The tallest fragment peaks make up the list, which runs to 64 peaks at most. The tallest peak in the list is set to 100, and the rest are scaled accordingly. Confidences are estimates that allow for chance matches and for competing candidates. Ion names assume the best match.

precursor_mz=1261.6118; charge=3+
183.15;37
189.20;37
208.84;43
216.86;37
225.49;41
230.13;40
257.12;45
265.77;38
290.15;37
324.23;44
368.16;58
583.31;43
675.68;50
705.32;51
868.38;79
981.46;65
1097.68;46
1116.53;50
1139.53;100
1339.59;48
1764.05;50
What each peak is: 1139.53 -> y11, 868.38 -> y8, 981.46 -> y9, 368.16 -> b4-18, 705.32 -> y7, 1116.53 -> y21(2+), 257.12 -> QQ internal, 324.23 -> PLI internal, 290.15 -> y2
Likeliest peptide: EAGQATPLILISAGGGDDEAAELAQQHSALYGTEAGDR, probability 60%

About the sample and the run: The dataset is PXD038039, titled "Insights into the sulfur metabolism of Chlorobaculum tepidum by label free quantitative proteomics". This sample is of Chlorobaculum tepidum TLS origin. Experimental condition: material: whole cell lysate; time: 40 hours post incubation. The peptides result from digestion with trypsin. Which fragmentation method? HCD.